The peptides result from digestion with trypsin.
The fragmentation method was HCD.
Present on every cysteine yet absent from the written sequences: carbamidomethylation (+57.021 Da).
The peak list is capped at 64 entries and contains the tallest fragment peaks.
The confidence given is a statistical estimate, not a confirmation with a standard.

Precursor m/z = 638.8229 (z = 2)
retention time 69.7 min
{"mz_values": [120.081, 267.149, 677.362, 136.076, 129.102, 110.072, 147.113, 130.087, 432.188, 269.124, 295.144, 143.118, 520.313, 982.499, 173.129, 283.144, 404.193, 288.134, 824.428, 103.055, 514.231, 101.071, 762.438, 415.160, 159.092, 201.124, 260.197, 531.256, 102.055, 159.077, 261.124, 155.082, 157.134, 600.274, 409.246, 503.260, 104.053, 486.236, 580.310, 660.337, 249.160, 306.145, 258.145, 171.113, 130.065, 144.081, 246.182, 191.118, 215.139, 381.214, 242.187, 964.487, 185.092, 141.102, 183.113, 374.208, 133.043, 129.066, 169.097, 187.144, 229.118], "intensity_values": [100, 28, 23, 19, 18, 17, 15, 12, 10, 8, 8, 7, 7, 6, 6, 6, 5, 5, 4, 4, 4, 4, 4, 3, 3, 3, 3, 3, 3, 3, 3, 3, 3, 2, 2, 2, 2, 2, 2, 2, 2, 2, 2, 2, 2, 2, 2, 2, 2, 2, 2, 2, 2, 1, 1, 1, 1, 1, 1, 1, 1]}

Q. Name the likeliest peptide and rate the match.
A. FFGTFPGNYVK
Match probability: 0.99
Next best: n/a

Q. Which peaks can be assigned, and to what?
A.
mz,ion
120.081,F immonium
267.149,a2
677.362,y6
136.076,Y immonium
129.102,y1-H2O
147.113,y1
130.087,y1-NH3
432.188,internal PGNY
269.124,internal PGN
295.144,b2
982.499,y9
288.134,internal FGT-H2O
824.428,y7
531.256,internal PGNYV
159.077,internal GT
155.082,internal PG
409.246,y3
580.310,y5
660.337,y6-NH3
306.145,internal FGT
246.182,y2
964.487,y9-H2O

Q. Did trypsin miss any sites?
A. None were missed.

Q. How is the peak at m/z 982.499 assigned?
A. The ion y9 gives the peak at m/z 982.499; it corresponds to the last 9 residues (GTFPGNYVK), charge 1+.

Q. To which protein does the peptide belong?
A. Sorbin and SH3 domain-containing protein 2 (Sorbs2, Q3UTJ2), residues 1168 to 1178.